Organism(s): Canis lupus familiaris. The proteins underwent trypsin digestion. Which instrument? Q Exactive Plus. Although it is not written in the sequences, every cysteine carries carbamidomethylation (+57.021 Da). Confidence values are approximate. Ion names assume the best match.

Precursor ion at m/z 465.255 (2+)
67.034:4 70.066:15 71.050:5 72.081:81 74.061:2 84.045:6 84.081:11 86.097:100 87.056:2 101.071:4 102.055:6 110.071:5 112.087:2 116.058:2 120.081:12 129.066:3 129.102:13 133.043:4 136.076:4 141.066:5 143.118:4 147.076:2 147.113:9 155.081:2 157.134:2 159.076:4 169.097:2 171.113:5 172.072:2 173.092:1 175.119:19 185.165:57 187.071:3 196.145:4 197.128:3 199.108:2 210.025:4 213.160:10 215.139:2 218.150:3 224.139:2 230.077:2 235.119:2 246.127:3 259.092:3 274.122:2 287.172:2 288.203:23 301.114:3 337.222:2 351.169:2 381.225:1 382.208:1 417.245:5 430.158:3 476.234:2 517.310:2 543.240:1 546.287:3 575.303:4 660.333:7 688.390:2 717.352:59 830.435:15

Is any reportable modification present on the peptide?
No.

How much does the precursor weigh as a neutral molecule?
M = (m/z − 1.00728) × 2 = 928.495 Da.

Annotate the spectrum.
imm L/I 86.10
imm V 72.08
y6 717.35
a2 185.17
y2 288.20
y1 175.12
y7 830.44
b2 213.16
y5 660.33
imm E-H2O 84.05
imm E 102.06
y3 417.25
internal-LG 171.11
internal-LG-CO 143.12
y4 546.29
internal-EE 259.09
internal-GNEE 430.16
internal-GNE 301.11
internal-GN 172.07
imm N 87.06
imm R-NH3 112.09

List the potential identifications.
{"VLGNEEIR": "99%"}

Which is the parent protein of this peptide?
Pentraxin-related protein PTX3 (PTX3, A0A8I3PGJ4), residues 670 to 677.

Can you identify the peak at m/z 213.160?
You are looking at b2 at m/z 213.160, which corresponds to the first 2 residues (VL), charge 1+.

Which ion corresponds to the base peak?
The ion at m/z 86.097 is imm L/I, corresponding to the immonium ion of leucine or isoleucine.

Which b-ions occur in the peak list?
b2.